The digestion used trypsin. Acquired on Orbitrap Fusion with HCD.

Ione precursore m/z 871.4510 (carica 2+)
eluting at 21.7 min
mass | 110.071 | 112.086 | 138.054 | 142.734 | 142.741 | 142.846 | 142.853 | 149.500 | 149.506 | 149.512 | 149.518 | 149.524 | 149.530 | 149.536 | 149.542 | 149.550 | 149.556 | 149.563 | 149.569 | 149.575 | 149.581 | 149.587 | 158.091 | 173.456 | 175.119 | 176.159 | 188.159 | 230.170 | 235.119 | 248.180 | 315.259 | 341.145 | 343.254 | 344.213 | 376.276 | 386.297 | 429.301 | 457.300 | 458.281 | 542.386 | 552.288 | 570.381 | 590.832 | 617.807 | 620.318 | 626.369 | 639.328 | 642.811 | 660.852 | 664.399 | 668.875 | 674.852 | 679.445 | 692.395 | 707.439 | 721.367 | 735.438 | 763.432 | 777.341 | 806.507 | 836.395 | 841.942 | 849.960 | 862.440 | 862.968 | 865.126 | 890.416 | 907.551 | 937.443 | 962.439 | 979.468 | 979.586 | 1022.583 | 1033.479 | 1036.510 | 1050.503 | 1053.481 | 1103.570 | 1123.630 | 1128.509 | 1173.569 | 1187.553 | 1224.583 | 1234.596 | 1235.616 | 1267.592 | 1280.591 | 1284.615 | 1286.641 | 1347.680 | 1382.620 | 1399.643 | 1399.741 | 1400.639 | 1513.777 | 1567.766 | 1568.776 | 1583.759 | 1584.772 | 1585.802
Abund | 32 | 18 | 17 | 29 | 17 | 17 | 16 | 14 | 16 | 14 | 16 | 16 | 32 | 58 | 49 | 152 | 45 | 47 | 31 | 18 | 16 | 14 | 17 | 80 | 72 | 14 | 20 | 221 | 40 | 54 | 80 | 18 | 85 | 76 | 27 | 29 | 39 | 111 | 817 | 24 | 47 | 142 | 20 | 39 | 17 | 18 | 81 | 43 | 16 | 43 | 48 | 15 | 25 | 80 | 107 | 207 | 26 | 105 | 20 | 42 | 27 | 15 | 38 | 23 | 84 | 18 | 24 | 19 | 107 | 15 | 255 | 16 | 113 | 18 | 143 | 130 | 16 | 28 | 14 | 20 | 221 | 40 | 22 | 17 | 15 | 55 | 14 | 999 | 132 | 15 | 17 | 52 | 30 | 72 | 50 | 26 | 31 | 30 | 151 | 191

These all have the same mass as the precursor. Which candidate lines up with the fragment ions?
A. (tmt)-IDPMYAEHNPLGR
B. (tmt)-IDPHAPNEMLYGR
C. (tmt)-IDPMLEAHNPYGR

Option B. How many b and y ions does each candidate match? 8 for A, 17 for B and 9 for C.

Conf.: very high
Labelled peaks:
175.119,y_1
639.328,y_5
979.468,y_8
1050.503,y_9
1187.553,y_10
1284.615,y_11
642.811,y_11^2
1399.643,y_12
343.254,b_1
458.281,b_2
692.395,b_4
763.432,b_5
1103.570,b_8
552.288,b_8^2
617.807,b_9^2
1347.680,b_10
1567.766,b_12
158.091,y_1-NH3
962.439,y_8-NH3
1033.479,y_9-NH3
1267.592,y_11-NH3
1382.620,y_12-NH3
315.259,a_1
664.399,a_4
735.438,a_5
862.440,precursor-H2O^2
235.119,int(PH)
341.145,int(PNE)
110.071,immonium H
112.086,immonium R-NH3
230.170,whole tag
1400.639,y_12 13C
1568.776,b_12 13C
Further peaks fit a co-eluting peptide: (tmt)-NLLHVTDTGVGMTR (2+, m/z 871.98): b_2 457.300, b_3 570.381, y_6 620.318, b_4 707.439, y_7 721.367, b_5 806.507, y_8 836.395, b_6 907.551, y_9 937.443, b_7 1022.583, y_10 1036.510, b_8 1123.630, y_11 1173.569, y_13 1399.741